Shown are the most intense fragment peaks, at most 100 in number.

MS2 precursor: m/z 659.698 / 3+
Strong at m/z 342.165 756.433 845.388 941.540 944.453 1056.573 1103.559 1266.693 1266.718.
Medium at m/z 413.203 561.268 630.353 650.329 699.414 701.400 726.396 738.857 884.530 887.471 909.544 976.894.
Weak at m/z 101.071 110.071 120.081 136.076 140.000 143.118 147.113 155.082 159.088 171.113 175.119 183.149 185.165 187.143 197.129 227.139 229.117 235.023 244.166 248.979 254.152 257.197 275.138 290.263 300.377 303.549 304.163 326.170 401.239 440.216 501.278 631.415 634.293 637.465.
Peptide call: [Formyl]-VVDALGQPIDGKGPLTNVR (0.85)
PTMs: formylation on the N-terminus
Cleavages seen: 11 of 18
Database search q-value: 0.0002
From protein: ATP synthase subunit alpha (atpA, Q96550)
Protein positions: 170-188
Species: Chlamydomonas reinhardtii
Order taken from the database: V1-V2, G6-Q7, P8-I9, P14-V18
Fragment assignments: imm(Q) (101.07) | int(LG-CO) (143.12) | int(GP) (155.08) | int(LG) (171.11) | y(1) (175.12) | b(2) (227.14) | int(ID) (229.12) | int(PID) (326.17) | b(3) (342.17) | b(4) (413.20) | y(6) (699.41) | y(14) 2+ (726.40) | y(7) (756.43) | y(8) (884.53) | y(9) (941.54) | y(10) (1056.57) | y(12) (1266.72)

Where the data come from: Taxonomy: Chlamydomonas reinhardtii. Recorded for this sample: material: cells, membrane-enriched pellet; treatment: UV-B; time: 16 h; medium: High Salt Medium. Peptides were generated by digestion with trypsin. Instrument for these spectra: Q Exactive HF.